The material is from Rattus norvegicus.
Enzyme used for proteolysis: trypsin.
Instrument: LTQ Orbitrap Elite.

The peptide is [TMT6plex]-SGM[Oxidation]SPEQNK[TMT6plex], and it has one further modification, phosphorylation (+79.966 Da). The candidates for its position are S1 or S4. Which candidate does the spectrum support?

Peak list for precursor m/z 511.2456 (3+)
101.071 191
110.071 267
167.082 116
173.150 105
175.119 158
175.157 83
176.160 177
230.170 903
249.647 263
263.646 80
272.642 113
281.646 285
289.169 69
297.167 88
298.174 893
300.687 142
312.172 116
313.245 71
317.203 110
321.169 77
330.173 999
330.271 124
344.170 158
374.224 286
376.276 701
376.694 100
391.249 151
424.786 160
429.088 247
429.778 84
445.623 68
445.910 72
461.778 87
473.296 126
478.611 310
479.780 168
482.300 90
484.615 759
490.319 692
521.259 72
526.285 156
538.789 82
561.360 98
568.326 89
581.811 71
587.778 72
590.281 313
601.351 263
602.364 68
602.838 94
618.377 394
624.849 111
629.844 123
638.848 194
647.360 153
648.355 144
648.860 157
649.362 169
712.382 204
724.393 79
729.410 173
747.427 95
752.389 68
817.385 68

Ion(s) b1 at 317.203, b2 at 374.224 and b3 at 521.259: match for S4, no match for S1. S4 is the modified position, so the peptide reads [TMT6plex]-SGM[Oxidation]S[Phospho]PEQNK[TMT6plex].

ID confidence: almost certain
Explained peaks: 101.071 imm Q, 230.170 tag ion, 317.203 b1, 374.224 b2, 376.276 y1, 473.296 y2-NH3, 490.319 y2, 521.259 b3, 590.281 b4-H3PO4, 601.351 y3-NH3, 618.377 y3, 729.410 y4-H2O, 747.427 y4